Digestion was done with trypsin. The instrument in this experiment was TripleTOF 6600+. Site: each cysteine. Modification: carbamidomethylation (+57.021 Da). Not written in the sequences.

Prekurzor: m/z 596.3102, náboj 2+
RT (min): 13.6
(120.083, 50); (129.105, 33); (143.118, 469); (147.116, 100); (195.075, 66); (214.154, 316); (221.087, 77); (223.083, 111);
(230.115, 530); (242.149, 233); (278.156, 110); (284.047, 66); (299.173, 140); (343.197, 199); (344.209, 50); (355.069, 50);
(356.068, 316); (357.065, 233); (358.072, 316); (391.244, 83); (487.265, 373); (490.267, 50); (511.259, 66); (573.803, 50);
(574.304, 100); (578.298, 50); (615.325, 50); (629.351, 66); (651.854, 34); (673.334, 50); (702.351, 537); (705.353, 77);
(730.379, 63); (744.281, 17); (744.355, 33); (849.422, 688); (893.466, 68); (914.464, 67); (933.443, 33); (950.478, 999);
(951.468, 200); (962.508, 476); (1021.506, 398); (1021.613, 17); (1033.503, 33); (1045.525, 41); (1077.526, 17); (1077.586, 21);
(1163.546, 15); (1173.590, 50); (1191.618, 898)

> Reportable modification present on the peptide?
Modifications to report: none.

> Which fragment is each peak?
120.083 = imm. F, 230.115 = b2, 343.197 = b3, 487.265 = y4, 490.267 = b4, 615.325 = y5, 702.351 = y6, 705.353 = b6, 849.422 = y7, 962.508 = y8, 1191.618 = prec

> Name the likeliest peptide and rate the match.
TQLFSQPTNR
P(correct): 0.99

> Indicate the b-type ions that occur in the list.
b2, b3, b4 and b6.

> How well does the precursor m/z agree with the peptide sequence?
The calculated m/z equals 596.3095; accordingly, the error equals +1.2 ppm.

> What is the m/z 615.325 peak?
The annotation at m/z 615.325 is y5, which stands for the last 5 residues (QPTNR), charge 1+.